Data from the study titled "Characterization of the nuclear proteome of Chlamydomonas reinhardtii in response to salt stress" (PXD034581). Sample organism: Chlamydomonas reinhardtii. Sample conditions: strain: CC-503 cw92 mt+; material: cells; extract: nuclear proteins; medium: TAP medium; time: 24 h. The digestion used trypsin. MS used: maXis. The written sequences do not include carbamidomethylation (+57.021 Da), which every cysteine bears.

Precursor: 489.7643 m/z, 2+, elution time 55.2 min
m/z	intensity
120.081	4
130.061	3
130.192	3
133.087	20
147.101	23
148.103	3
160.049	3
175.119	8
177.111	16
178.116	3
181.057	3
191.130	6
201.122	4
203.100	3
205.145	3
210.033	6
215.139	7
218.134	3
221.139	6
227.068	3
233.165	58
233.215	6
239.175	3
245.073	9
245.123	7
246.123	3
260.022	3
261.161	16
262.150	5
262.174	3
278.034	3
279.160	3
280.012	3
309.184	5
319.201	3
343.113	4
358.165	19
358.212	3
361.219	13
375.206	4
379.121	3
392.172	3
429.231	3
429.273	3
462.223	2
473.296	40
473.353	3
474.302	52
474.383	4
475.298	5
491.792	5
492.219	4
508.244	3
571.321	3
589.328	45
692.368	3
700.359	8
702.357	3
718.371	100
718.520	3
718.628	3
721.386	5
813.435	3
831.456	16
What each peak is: 175.119 [y1] | 262.150 [y2] | 361.219 [y3] | 474.302 [y4] | 589.328 [y5] | 718.371 [y6] | 831.456 [y7] | 261.161 [b2] | 245.123 [y2-NH3] | 571.321 [y5-H2O] | 700.359 [y6-H2O] | 233.165 [a2] | 120.081 [imm. F]
Suggested sequence: FLEDLVSR
Match probability: 0.99
Runners-up: none
Mods: none | Elemental formula: C44H71N11O14 | Mass error: -4.2 ppm | Explained intensity: 54% | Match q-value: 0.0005 | Source protein: Uncharacterized protein (CHLRE_06g307250v5, A0A2K3DRE9) | Residues: 446-453 | Taxon: Chlamydomonas reinhardtii | Residues the ladder does not order: none